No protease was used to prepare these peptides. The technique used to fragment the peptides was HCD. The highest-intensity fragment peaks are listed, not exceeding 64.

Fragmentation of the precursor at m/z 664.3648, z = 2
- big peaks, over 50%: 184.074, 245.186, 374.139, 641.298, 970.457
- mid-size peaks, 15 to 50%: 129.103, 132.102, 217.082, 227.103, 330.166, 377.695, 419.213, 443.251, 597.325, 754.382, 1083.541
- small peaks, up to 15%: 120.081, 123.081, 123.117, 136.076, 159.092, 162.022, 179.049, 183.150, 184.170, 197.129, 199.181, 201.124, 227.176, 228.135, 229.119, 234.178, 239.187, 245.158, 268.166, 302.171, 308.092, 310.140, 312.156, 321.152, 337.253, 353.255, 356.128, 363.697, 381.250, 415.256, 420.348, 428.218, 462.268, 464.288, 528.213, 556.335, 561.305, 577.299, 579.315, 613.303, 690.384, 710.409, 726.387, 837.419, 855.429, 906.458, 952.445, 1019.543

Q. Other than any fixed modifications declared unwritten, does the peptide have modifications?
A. Yes, this peptide has oxidation on M3.

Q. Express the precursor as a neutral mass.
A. Neutral mass: 1326.715 Da; formula: (m/z − 1.00728) × 2.

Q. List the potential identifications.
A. PEM[Oxidation]PGLITDILL
Estimated probability: 99%

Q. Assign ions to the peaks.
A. 132.102 -> y1+; 245.186 -> y2+; 227.103 -> b2+; 374.139 -> b3+; 528.213 -> b5+; 641.298 -> b6+; 754.382 -> b7+; 855.429 -> b8+; 970.457 -> b9+; 1083.541 -> b10+; 227.176 -> y2-H2O+; 556.335 -> y5-H2O+; 310.140 -> b3-CH4SO+; 356.128 -> b3-H2O+; 577.299 -> b6-CH4SO+; 690.384 -> b7-CH4SO+; 837.419 -> b8-H2O+; 906.458 -> b9-CH4SO+; 952.445 -> b9-H2O+; 1019.543 -> b10-CH4SO+; 613.303 -> a6+; 726.387 -> a7+; 201.124 -> int(DI-CO); 217.082 -> int(TD); 229.119 -> int(DI); 268.166 -> int(PGL); 312.156 -> int(ITD-H2O); 330.166 -> int(ITD); 381.250 -> int(PGLI); 443.251 -> int(LITD); 597.325 -> int(PGLITD)

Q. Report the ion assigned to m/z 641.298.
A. At m/z 641.298: b6+, corresponding to the first 6 residues (PEMPGL), charge 1+.